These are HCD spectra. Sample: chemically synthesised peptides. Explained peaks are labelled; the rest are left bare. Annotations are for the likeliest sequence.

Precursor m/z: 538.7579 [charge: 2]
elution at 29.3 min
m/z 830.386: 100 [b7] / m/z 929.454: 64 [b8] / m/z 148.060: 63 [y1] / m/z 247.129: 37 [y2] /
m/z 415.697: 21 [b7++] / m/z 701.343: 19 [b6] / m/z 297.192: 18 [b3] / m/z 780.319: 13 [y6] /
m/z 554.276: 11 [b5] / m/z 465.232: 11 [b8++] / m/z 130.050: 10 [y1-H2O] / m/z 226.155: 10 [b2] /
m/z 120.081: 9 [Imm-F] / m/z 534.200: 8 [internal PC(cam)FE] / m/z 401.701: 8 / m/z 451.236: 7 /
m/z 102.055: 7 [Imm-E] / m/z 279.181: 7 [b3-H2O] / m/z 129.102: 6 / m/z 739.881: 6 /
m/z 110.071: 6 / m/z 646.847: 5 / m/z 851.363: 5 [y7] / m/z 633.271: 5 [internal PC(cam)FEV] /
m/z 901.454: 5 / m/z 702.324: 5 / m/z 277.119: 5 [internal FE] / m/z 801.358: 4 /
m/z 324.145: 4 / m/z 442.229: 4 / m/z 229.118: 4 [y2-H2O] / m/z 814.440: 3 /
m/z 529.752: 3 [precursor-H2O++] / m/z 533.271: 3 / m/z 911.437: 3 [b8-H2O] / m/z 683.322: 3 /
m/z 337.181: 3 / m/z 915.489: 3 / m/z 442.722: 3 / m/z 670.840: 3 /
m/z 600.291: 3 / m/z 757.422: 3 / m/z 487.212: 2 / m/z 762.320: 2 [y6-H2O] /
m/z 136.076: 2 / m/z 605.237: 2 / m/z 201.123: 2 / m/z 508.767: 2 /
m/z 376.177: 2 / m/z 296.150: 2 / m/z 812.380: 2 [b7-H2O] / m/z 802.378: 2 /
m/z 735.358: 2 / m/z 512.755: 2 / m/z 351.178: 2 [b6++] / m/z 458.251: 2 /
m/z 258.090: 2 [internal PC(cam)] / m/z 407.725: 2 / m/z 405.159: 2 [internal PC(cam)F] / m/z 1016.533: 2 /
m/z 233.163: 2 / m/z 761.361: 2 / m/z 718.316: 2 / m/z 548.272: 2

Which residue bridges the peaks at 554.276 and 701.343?
The match is phenylalanine (F): gap 147.067, residue mass 147.068.

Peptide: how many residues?
Residue count: 9.

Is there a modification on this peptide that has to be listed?
Yes, the following: carbamidomethylation on C5.

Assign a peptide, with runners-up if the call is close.
- KPAPC(cam)FEVE (confident, 99%)

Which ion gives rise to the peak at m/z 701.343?
At m/z 701.343: b6, corresponding to the first 6 residues (KPAPCF), charge 1+.

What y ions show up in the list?
y1, y2, y6 and y7.

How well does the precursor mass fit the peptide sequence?
Calculated m/z 538.7577 implies an error of +0.4 ppm.